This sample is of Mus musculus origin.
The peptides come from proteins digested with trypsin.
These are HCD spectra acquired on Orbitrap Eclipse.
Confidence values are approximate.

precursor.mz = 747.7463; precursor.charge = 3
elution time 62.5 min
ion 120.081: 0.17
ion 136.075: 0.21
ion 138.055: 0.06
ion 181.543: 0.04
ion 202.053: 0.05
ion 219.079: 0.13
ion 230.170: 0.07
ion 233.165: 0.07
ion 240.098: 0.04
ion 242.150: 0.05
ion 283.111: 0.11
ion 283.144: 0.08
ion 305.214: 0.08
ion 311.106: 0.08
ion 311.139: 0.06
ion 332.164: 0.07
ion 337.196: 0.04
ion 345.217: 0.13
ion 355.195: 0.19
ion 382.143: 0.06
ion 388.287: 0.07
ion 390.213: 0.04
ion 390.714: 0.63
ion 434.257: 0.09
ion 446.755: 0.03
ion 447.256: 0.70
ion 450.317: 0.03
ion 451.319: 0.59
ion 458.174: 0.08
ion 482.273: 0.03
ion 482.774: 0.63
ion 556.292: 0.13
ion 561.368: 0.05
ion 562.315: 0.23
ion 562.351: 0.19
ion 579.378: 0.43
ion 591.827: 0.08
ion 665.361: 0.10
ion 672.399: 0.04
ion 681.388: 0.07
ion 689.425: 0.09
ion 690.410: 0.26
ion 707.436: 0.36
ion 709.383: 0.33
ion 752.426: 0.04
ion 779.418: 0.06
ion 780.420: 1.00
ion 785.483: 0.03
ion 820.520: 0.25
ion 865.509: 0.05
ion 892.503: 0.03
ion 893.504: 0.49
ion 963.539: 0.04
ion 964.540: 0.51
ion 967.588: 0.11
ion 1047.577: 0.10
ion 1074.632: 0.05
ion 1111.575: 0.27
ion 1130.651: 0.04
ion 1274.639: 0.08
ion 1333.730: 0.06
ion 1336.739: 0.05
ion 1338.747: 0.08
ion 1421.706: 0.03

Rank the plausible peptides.
(tmtpro)-EQFALAM(ox)YFIQQK(tmtpro) (0.99)

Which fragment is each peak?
{"immonium F": 120.081, "immonium Y": 136.075, "int AM(ox)": 219.079, "int IQ": 242.150, "int M(ox)Y-CO": 283.111, "int YF-CO": 283.144, "cleaved tag": 305.214, "int M(ox)Y": 311.106, "int YF": 311.139, "int LAM(ox)": 332.164, "int AM(ox)Y": 382.143, "b1": 434.257, "y1": 451.319, "int M(ox)YF": 458.174, "y2-H2O": 561.368, "b2": 562.315, "y2-NH3": 562.351, "y2": 579.378, "a3": 681.388, "y3-H2O": 689.425, "y3-NH3": 690.410, "y3": 707.436, "b3": 709.383, "a4": 752.426, "b4": 780.420, "y4": 820.520, "a5": 865.509, "b5": 893.504, "b6": 964.540, "y5": 967.588, "b7-CH4SO": 1047.577, "b7": 1111.575, "y6": 1130.651, "b8": 1274.639, "b9": 1421.706}

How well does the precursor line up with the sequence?
The theoretical value, m/z 747.7460, yields a relative error of +0.5 ppm.

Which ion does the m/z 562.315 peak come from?
The identity of the m/z 562.315 peak is b2: the first 2 residues (EQ), charge 1+.

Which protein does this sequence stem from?
Epidermal growth factor receptor substrate 15-like 1 (Eps15l1, Q60902), residues 329 to 341.

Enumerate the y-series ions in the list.
y1, y2, y3, y4, y5 and y6.